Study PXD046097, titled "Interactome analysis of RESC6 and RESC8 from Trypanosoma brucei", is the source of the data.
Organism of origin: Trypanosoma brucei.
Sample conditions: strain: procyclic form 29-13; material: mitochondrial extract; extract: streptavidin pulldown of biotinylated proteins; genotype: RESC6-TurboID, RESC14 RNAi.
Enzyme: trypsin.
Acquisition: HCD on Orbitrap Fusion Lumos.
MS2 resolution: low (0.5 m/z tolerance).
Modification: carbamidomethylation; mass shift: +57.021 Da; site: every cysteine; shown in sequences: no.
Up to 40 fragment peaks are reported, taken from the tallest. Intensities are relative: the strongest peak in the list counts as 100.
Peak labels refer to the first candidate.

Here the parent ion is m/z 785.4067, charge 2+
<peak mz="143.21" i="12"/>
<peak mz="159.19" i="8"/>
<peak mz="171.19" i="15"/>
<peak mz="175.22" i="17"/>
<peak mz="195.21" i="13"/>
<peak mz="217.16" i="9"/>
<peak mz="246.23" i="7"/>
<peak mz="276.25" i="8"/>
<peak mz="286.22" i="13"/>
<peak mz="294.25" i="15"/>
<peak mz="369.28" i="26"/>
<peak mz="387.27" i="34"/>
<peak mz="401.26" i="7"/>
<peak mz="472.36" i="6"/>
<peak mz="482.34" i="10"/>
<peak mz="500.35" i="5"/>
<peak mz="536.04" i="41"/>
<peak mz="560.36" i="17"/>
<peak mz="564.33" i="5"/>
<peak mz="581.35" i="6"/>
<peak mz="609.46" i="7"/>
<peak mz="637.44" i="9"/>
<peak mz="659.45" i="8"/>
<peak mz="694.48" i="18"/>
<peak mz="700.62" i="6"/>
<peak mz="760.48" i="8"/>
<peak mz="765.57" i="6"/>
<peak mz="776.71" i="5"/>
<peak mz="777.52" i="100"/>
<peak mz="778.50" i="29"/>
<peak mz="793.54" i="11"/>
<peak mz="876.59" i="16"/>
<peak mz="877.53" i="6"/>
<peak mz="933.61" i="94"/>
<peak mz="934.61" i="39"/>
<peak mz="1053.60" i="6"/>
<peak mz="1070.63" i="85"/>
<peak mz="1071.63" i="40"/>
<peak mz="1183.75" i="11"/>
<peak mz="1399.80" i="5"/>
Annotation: 175.22 = y1 +R; 581.35 = y4 +YNE; 777.52 = y6 +PV; 876.59 = y7 +V; 933.61 = y8 +G; 1070.63 = y9 +H; 536.04 = y9(2+); 1183.75 = y10 +I; 1399.80 = y12 +DT; 700.62 = y12(2+); 171.19 = b2 +AV; 286.22 = b3 +D; 387.27 = b4 +T; 500.35 = b5 +I; 637.44 = b6 +H; 694.48 = b7 +G; 793.54 = b8 +V; 401.26 = y3-NH3; 564.33 = y4-NH3; 760.48 = y6-NH3; 1053.60 = y9-NH3; 369.28 = b4-H2O; 482.34 = b5-H2O; 143.21 = a2; 472.36 = a5; 609.46 = a6; 765.57 = a8; 776.71 = p-H2O(2+); 778.50 = y6 13C; 877.53 = y7 13C; 934.61 = y8 13C; 1071.63 = y9 13C
Possible peptides:
- AVDTIHGVPVYNER (0.99)
Precursor mass error: +2.6 ppm | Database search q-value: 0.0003 | Precursor neutral mass: 1568.799 Da | Order not shown by the fragments: A1-V2, P9-V10, Y11-E13